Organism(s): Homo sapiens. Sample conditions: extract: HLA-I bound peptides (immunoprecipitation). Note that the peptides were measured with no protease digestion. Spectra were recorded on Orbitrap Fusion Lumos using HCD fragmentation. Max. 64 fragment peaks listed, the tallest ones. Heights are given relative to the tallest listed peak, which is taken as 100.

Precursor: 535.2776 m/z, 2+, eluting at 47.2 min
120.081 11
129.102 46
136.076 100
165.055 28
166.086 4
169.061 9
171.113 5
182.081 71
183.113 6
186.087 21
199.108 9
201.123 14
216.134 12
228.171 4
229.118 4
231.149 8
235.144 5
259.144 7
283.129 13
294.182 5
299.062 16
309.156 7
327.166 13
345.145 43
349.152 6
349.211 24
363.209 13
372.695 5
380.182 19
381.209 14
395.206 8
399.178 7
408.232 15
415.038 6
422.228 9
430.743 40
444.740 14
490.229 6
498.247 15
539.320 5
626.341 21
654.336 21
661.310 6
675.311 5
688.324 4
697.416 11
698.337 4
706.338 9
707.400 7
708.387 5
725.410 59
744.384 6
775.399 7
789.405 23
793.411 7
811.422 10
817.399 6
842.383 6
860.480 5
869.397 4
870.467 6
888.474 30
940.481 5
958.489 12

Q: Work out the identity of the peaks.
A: 136.076: imm Y, 182.081: y1, 725.410: b7, 345.145: y2, 888.474: b8, 626.341: b6, 444.740: b8++, 363.209: b7++, 697.416: a7, 120.081: imm F, 399.178: int(HGGF), 707.400: b7-H2O, 842.383: y7, 870.467: b8-H2O, 860.480: a8, 708.387: b7-NH3, 228.171: b2

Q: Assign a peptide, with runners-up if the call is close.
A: VKHGGFVYY
Est. probability: 95%

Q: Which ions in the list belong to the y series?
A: y1, y2 and y7.

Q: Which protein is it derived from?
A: Prolyl endopeptidase-like (PREPL, Q4J6C6), residues 115 to 123.

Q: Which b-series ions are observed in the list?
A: b2, b6, b7 and b8.

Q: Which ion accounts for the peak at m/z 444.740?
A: At m/z 444.740: b8++, corresponding to the first 8 residues (VKHGGFVY), charge 2+.